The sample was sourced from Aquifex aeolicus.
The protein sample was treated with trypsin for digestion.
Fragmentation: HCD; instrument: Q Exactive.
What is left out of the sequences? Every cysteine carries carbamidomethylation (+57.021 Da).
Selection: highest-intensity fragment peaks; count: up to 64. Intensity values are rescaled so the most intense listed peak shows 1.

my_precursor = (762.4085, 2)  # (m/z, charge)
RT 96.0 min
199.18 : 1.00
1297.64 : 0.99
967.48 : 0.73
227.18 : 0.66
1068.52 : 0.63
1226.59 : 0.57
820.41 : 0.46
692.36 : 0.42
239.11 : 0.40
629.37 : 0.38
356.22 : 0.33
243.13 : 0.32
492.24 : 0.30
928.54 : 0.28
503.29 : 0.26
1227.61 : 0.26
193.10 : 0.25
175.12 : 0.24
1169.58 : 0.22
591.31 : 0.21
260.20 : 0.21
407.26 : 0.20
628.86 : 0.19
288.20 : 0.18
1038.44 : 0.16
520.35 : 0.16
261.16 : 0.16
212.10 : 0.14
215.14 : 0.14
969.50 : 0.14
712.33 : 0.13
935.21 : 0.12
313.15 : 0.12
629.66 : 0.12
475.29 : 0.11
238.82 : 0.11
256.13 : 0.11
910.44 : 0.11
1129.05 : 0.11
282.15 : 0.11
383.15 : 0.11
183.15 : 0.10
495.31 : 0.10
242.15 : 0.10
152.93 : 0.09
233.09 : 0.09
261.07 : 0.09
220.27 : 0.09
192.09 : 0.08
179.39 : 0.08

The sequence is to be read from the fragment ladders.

Since the precursor at m/z 762.4085 has charge 2+, its neutral mass is 1522.802 Da.

y-ion series, C-terminus onward, starting at 19.018 (water plus a proton):
y1 175.12: +156.10 = R
y ion 492.24: +317.12 = a gap that fits M + W (order open)
y ion 591.31: +99.07 = V
y ion 692.36: +101.05 = T
y ion 820.41: +128.05 = Q
y ion 967.48: +147.07 = F
y ion 1068.52: +101.04 = T
y ion 1169.58: +101.06 = T
y ion 1226.59: +57.01 = G
y ion 1297.64: +71.05 = A
Gap from the last y ion to MH+: 226.17 = possibly L/I + L/I

These steps get as far as [226.17 Da]AGTTFQTV[317.12 Da]R, leaving the gaps open.

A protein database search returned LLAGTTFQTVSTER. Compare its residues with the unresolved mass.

LL accounts for the 226.17 gap (calc. 226.168).
STE accounts for the 317.12 gap (calc. 317.122).
Its calculated mass is 1522.799 Da, and the precursor gives 1522.802.

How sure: firm, 99%
Annotated peaks: 175.12 [y1] | 492.24 [y4] | 591.31 [y5] | 692.36 [y6] | 820.41 [y7] | 967.48 [y8] | 1068.52 [y9] | 1169.58 [y10] | 1226.59 [y11] | 1297.64 [y12] | 227.18 [b2] | 199.18 [a2] | 242.15 [int(LAG)]